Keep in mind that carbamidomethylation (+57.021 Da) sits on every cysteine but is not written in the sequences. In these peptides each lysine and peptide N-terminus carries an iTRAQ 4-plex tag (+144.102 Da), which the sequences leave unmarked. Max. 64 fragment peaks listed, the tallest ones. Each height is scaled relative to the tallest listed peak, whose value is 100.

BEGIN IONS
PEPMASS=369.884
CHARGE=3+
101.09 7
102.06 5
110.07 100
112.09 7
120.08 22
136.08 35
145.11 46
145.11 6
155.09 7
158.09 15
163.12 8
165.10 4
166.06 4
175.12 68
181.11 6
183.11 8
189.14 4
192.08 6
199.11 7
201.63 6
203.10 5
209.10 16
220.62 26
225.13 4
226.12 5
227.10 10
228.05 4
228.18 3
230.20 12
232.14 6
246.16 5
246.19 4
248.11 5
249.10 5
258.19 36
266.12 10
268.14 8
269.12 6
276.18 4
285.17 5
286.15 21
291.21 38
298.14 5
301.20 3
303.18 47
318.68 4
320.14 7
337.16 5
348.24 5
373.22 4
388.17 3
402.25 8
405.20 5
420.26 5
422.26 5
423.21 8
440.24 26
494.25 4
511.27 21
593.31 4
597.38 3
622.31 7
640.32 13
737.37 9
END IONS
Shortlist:
- ILPEAHQR | 99%
Modified residues: only the fixed ones; Molecular formula: C46[13C]3H82N15[15N]O13; Share of listed intensity explained: 67%; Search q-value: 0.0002; Protein: Valine--tRNA ligase (Vars1, Q9Z1Q9); Position in protein: 699-706; Observed mass: 1106.630 Da; Residues whose order the peaks leave open: none
Annotated peaks:
- imm. H, 110.07
- y1+, 175.12
- y2+, 303.18
- tag ion, 145.11
- b1+, 258.19
- y3+, 440.24
- y3++, 220.62
- y2-NH3+, 286.15
- y4+, 511.27
- int. AH, 209.10
- y1-NH3+, 158.09
- y5+, 640.32
- a1+, 230.20
- int. PE, 227.10
- int. HQ, 266.12
- y6+, 737.37
- y3-NH3+, 423.21
- y5-H2O+, 622.31
- imm. R-NH3, 112.09
- int. PE-CO, 199.11
- int. AH-CO, 181.11
- imm. E, 102.06
- int. AHQ, 337.16
- int. PEA, 298.14
- y2-H2O+, 285.17
- y4-NH3+, 494.25
- b4+, 597.38

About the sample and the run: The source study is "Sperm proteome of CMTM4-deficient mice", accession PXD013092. The sample analysed here came from Mus musculus. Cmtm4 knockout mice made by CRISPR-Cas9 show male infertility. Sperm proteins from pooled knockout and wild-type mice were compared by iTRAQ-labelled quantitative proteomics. The sample: material: sperm; itraq mix: Cmtm4 knockout and wild type. The digestion used trypsin. Instrument of acquisition: Q Exactive.